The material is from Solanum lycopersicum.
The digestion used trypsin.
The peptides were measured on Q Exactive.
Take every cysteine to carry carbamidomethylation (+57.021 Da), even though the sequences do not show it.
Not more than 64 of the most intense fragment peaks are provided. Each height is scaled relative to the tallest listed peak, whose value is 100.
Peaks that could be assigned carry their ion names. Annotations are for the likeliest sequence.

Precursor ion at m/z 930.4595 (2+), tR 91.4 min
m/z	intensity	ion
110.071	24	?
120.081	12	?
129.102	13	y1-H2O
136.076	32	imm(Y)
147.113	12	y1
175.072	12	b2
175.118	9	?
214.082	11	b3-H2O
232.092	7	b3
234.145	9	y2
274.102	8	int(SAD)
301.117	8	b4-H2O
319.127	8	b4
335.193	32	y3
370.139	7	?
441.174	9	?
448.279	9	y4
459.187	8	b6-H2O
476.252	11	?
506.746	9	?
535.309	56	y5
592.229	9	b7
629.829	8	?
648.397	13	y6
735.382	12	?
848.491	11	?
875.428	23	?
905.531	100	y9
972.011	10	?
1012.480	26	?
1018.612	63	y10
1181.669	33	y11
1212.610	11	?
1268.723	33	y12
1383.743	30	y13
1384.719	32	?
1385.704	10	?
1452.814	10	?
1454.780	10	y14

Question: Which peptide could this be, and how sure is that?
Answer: {"SSGSSADSYIGSLISLTSK": "very likely, 90%"}

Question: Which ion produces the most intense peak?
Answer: It is y9 at m/z 905.531: the last 9 residues (GSLISLTSK), charge 1+.

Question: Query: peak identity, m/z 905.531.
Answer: m/z 905.531 = y9; the last 9 residues (GSLISLTSK), charge 1+.

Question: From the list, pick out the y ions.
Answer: y1, y2, y3, y4, y5, y6, y9, y10, y11, y12, y13 and y14.